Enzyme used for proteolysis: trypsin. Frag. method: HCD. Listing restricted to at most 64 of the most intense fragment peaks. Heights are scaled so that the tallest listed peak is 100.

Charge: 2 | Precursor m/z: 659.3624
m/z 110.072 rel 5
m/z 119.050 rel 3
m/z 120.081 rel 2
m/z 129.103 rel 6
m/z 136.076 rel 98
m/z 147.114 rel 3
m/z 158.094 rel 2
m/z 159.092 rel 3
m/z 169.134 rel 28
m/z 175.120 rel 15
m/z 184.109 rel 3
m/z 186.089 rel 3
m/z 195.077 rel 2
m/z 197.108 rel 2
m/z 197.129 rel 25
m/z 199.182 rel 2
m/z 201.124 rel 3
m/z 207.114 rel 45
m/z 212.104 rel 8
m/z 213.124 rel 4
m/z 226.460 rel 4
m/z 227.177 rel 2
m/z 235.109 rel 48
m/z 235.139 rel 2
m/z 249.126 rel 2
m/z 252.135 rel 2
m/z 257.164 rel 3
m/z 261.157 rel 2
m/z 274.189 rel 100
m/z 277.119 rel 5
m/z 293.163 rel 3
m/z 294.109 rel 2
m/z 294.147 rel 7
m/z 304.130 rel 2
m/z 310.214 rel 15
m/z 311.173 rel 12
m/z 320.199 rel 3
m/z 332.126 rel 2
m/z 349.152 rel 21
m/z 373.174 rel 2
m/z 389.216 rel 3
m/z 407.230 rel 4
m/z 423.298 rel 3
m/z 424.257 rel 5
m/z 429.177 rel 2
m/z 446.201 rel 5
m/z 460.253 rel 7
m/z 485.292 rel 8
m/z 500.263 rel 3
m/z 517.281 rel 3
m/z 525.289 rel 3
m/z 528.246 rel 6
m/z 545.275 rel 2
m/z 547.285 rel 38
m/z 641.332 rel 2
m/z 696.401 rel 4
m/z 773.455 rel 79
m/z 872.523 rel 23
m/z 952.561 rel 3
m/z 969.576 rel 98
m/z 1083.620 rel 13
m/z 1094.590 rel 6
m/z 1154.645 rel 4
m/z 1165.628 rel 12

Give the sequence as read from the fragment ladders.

Precursor (2+) at m/z 659.3624: neutral mass 1316.710 Da.

y fragments, read from the C-terminus, starting with one water and one proton (19.018):
y1 175.120: +156.102 = R
y2 274.189: +99.069 = V
y3 389.216: +115.027 = D
y4 460.253: +71.037 = A
y5 547.285: +87.032 = S
y7 773.455: +226.170 = maybe L/I + L/I
y8 872.523: +99.068 = V
y9 969.576: +97.053 = P
y10 1083.620: +114.044 = N
Intact peptide (MH+) less the final y ion: 234.10 = maybe A + Y, or F + S, or H + P; order not shown

b-ion series, N-terminus onward, starting at 1.007 (a proton):
b2 235.109: +234.102 = maybe A + Y, or F + S, or H + P; order not shown
b3 349.152: +114.043 = N
b4 446.201: +97.049 = P
b5 545.275: +99.074 = V

Together the steps give [gap 234.102]NPV[gap 226.170]SADVR, with each open stretch written as its mass.

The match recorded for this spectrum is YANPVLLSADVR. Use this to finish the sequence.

234.102: YA, 234.100 by calculation
226.170: LL, 226.168 by calculation
Its calculated mass is 1316.709 Da, and the precursor gives 1316.710.

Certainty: secure
What each peak is: 175.120 -> y1, 274.189 -> y2, 389.216 -> y3, 460.253 -> y4, 547.285 -> y5, 773.455 -> y7, 872.523 -> y8, 969.576 -> y9, 485.292 -> y9^2, 1083.620 -> y10, 235.109 -> b2, 349.152 -> b3, 446.201 -> b4, 545.275 -> b5, 158.094 -> y1-NH3, 257.164 -> y2-NH3, 332.126 -> b3-NH3, 429.177 -> b4-NH3, 528.246 -> b5-NH3, 641.332 -> b6-NH3, 207.114 -> a2, 517.281 -> a5, 169.134 -> int. PV-CO, 184.109 -> int. NP-CO, 186.089 -> int. AN, 197.129 -> int. PV, 199.182 -> int. LL-CO, 201.124 -> int. LS, 212.104 -> int. NP, 227.177 -> int. LL, 310.214 -> int. PVL, 311.173 -> int. NPV, 373.174 -> int. SADV, 423.298 -> int. PVLL, 424.257 -> int. NPVL, 136.076 -> immonium Y